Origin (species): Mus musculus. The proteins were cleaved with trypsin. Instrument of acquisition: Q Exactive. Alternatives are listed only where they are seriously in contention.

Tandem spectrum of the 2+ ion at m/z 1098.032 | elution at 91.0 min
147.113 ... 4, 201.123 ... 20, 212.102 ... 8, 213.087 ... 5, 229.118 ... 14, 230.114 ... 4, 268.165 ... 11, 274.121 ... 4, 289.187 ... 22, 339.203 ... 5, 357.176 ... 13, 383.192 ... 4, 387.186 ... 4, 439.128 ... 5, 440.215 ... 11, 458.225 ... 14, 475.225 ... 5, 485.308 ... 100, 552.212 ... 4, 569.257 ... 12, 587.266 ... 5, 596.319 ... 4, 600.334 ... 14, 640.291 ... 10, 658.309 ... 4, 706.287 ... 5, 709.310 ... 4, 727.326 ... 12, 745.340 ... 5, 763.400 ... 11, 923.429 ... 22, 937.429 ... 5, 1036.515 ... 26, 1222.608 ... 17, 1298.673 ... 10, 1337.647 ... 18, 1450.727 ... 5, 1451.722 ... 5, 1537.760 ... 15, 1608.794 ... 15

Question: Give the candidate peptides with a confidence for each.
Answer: DLQTEASLDSVLC[+57.0215]YDPVAAK
Probability correct: 0.99

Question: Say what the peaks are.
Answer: 147.113 = y1, 201.123 = a2, 212.102 = internal-QT-H2O, 213.087 = internal-DP, 229.118 = b2, 230.114 = internal-QT, 268.165 = internal-PVA, 274.121 = internal-LC[+57.0215], 289.187 = y3, 339.203 = internal-PVAA, 357.176 = b3, 383.192 = internal-DPVA, 387.186 = internal-ASLD, 439.128 = internal-C[+57.0215]YD, 440.215 = b4-H2O, 458.225 = b4, 485.308 = y5, 552.212 = internal-LC[+57.0215]YD, 569.257 = b5-H2O, 587.266 = b5, 600.334 = y6, 640.291 = b6-H2O, 658.309 = b6, 727.326 = b7-H2O, 745.340 = b7, 763.400 = y7, 923.429 = y8, 1036.515 = y9, 1222.608 = y11, 1337.647 = y12, 1450.727 = y13, 1451.722 = y13+i, 1537.760 = y14, 1608.794 = y15

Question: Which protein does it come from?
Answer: Kelch-like protein 41 (Klhl41, A2AUC9), residues 407 to 426.

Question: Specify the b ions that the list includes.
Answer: b2, b3, b4, b5, b6 and b7.